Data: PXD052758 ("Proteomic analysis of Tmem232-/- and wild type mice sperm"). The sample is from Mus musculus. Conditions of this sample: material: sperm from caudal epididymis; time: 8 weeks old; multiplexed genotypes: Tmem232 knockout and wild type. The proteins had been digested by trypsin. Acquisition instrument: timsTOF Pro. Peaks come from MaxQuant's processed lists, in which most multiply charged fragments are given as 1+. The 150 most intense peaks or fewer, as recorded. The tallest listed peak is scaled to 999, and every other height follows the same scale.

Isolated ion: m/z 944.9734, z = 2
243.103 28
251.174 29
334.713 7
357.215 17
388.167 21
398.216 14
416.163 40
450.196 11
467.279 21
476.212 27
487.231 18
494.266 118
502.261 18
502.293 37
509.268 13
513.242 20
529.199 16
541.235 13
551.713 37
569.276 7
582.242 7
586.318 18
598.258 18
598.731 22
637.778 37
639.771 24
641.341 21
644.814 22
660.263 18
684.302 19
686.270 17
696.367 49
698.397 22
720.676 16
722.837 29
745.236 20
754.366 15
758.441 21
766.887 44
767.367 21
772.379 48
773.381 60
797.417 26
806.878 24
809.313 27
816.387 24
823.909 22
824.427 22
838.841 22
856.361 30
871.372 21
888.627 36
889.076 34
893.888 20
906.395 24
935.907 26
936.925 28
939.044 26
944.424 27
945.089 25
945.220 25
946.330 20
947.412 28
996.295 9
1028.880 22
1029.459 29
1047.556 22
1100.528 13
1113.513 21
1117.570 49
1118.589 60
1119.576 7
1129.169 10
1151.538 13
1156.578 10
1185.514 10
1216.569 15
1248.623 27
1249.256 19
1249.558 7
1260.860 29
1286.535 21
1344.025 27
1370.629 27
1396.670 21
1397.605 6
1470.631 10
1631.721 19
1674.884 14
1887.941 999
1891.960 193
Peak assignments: 357.215 = b3 | 494.266 = b4 | 502.293 = y5 | 586.318 = y6-17 | 641.341 = b5 | 722.837 = b13^2+ | 754.366 = b6-18 | 772.379 = b6 | 806.878 = b15-17^2+ | 1029.459 = b8 | 1100.528 = y11-17 | 1117.570 = y11 | 1248.623 = y12 | 1370.629 = b12-17
Top hit: KDIHFMPC[Carbamidomethyl]SGLTGANLK [75%]; or KDIHFMPC[Carbamidomethyl]SGLTGANIK [10%]
The sequence fits with Ile and with Leu.
Neutral mass: 1887.932 Da